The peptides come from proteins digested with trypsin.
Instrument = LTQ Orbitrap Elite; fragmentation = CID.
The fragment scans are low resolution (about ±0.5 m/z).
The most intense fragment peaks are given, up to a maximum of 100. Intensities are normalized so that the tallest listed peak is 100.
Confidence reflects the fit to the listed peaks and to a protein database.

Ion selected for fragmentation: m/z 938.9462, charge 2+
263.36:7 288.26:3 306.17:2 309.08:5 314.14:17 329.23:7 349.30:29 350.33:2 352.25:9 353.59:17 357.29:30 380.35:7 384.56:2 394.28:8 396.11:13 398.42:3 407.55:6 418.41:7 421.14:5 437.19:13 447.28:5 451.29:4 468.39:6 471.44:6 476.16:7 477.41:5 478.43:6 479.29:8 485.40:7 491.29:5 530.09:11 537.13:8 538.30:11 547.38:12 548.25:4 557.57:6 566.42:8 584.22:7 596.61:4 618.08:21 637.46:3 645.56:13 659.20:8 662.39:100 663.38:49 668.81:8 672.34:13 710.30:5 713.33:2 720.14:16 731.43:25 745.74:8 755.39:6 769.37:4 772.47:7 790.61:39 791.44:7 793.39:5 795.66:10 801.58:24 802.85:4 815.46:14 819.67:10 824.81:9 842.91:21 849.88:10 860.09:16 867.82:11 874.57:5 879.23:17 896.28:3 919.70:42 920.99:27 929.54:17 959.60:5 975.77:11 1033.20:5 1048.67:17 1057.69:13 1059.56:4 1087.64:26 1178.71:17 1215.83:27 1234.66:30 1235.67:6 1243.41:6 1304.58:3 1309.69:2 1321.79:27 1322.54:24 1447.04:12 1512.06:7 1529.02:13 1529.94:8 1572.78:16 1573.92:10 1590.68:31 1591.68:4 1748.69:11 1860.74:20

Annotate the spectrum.
349.30 -> y3, 350.33 -> y3 isotope, 384.56 -> b4, 468.39 -> b5-NH3, 478.43 -> y4, 485.40 -> b5, 538.30 -> b6-H2O, 547.38 -> y5-H2O, 548.25 -> y5-H2O isotope, 618.08 -> y11++, 645.56 -> y6-NH3, 662.39 -> y6, 663.38 -> y6 isotope, 772.47 -> y7-H2O, 790.61 -> y7, 791.44 -> y7 isotope, 801.58 -> a9, 860.09 -> y16++, 919.70 -> y8, 1048.67 -> y9, 1059.56 -> a11, 1087.64 -> b11, 1215.83 -> b12, 1234.66 -> y11, 1235.67 -> y11 isotope, 1304.58 -> y12-NH3, 1321.79 -> y12, 1529.02 -> b15, 1529.94 -> b15 isotope, 1572.78 -> y15-H2O, 1573.92 -> y15-H2O isotope, 1590.68 -> y15, 1591.68 -> y15 isotope

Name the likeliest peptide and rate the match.
ASKPTASGEEEKPSESSR (prob. 99%)

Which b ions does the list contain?
b4, b5, b11, b12 and b15.

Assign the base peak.
m/z 662.39 is due to y6, that is, the last 6 residues (PSESSR), charge 1+.

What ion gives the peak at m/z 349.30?
The peak at m/z 349.30 comes from y3, that is, the last 3 residues (SSR), charge 1+.

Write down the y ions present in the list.
y3, y4, y6, y7, y8, y9, y11, y12, y15 and y16.